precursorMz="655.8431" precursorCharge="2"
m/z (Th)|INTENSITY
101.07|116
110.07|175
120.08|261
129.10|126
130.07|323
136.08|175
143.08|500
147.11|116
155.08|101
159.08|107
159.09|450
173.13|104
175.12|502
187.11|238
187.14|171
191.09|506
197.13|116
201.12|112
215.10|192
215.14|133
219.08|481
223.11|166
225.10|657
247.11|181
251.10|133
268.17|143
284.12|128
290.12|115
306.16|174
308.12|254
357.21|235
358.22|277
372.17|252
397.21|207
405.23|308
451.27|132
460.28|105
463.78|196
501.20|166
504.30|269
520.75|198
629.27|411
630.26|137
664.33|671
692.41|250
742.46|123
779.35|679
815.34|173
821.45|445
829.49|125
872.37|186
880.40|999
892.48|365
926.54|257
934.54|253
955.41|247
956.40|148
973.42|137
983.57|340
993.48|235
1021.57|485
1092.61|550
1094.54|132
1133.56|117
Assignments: 175.12 is y1, 451.27 is y3, 692.41 is y5, 821.45 is y6, 934.54 is y7, 1021.57 is y8, 1092.61 is y9, 219.08 is b2, 290.12 is b3, 191.09 is a2, 101.07 is immonium Q, 136.08 is immonium Y
ID: SMASLEQLYLR
Est. probability: 0.99
Runners-up: none in contention
Elemental formula: C57H95N15O18S
Monoisotopic mass: 1309.6700 Da
Precursor error: +1.2 ppm
Intensity explained: 24%
Bond coverage: 7 of 10
Organism: Gallus gallus
Measured neutral mass: 1309.672 Da

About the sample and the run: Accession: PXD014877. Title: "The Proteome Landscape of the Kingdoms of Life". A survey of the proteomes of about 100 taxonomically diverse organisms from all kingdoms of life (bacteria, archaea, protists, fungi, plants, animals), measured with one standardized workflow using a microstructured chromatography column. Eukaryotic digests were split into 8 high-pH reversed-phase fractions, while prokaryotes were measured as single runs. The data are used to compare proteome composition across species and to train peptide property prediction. Sample conditions: organism: Gallus gallus; fraction: high-pH fraction 7. Peptides were generated by digestion with trypsin. Spectra from Q Exactive, fragmentation method HCD.